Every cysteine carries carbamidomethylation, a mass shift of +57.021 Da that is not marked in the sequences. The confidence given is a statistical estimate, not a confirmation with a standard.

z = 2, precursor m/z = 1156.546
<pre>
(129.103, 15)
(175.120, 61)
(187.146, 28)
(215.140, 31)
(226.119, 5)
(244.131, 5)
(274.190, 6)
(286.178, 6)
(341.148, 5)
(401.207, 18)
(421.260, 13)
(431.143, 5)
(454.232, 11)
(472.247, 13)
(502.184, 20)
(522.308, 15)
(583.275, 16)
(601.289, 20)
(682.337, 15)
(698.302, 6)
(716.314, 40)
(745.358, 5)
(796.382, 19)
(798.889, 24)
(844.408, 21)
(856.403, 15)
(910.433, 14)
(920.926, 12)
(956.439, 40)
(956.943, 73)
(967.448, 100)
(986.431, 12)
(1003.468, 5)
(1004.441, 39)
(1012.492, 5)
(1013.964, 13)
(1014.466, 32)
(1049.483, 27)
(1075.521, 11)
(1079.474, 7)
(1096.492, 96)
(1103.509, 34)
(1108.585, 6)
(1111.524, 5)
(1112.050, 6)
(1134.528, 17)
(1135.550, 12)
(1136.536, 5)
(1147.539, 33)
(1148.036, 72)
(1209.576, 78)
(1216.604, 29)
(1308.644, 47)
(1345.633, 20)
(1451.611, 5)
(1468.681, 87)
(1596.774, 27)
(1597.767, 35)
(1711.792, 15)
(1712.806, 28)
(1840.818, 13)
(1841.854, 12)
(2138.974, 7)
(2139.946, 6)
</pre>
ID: TLADAEDKCVIEGNNCTFVR [99%]
Mods: only the fixed ones; Elemental formula: C95H154N28O35S2; Theoretical neutral mass: 2311.0573 Da; Protein match: Poly(A) RNA polymerase, mitochondrial (MTPAP, Q9NVV4); Protein's organism: Homo sapiens; Precursor neutral mass: 2311.077 Da
Annotated peaks: 175.120 = y(1) | 274.190 = y(2) | 421.260 = y(3) | 522.308 = y(4) | 682.337 = y(5) | 796.382 = y(6) | 910.433 = y(7) | 967.448 = y(8) | 1096.492 = y(9) | 1209.576 = y(10) | 1308.644 = y(11) | 1468.681 = y(12) | 1596.774 = y(13) | 798.889 = y(13) 2+ | 1711.792 = y(14) | 856.403 = y(14) 2+ | 920.926 = y(15) 2+ | 956.439 = y(16) 2+ | 1013.964 = y(17) 2+ | 1049.483 = y(18) 2+ | 215.140 = b(2) | 286.178 = b(3) | 401.207 = b(4) | 472.247 = b(5) | 601.289 = b(6) | 716.314 = b(7) | 844.408 = b(8) | 1004.441 = b(9) | 1103.509 = b(10) | 1216.604 = b(11) | 1345.633 = b(12) | 1079.474 = y(9)-NH3 | 454.232 = b(5)-H2O | 583.275 = b(6)-H2O | 698.302 = b(7)-H2O | 986.431 = b(9)-H2O | 187.146 = a(2) | 1075.521 = a(10) | 1147.539 = precursor-H2O 2+ | 1148.036 = precursor-NH3 2+ | 244.131 = internal-DK | 431.143 = internal-DAED | 956.943 = y(16) 2+ isotope | 1597.767 = y(13) isotope | 1712.806 = y(14) isotope

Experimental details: The sample under study is from Homo sapiens. Experimental condition: extract: whole proteome; method: triplex SILAC (light/medium/heavy), basic reversed-phase fractionation, Q Exactive; silac mix: light DMSO, medium lenalidomide 1 uM, heavy lenalidomide 10 uM; fraction: 17. The protein sample was treated with trypsin for digestion. Ion dissociation was performed by HCD.